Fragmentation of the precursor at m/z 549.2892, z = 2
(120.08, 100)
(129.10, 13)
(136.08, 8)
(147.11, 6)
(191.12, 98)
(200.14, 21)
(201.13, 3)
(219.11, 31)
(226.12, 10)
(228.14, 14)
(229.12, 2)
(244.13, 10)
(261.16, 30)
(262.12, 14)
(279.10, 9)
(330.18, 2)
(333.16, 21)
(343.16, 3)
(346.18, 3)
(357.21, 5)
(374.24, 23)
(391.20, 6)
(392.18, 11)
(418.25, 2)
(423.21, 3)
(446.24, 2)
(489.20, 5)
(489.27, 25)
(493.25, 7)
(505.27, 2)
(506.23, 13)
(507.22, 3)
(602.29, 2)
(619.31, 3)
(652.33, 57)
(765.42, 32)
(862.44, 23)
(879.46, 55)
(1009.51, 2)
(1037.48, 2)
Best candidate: AFNLYDLNK
Conf.: moderate, 70%
Competing matches: AFNLYDINK [very low, 30%]
Precursor neutral mass: 1096.564 Da
Peak assignments under the best match:
120.08  immonium F
129.10  y1-H2O
136.08  immonium Y
147.11  y1
191.12  a2
200.14  internal NL-CO
201.13  internal DL-CO
219.11  b2
228.14  internal NL
229.12  internal DL
244.13  y2-NH3
261.16  y2
262.12  internal FN
279.10  internal YD
333.16  b3
343.16  internal DLN
357.21  y3-NH3
374.24  y3
391.20  internal NLY
418.25  a4
446.24  b4
489.27  y4
505.27  internal LYDL
506.23  internal NLYD
652.33  y5
765.42  y6
862.44  y7-NH3
879.46  y7
1009.51  y8-NH3

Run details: Source species: Homo sapiens. Which fragmentation method? HCD.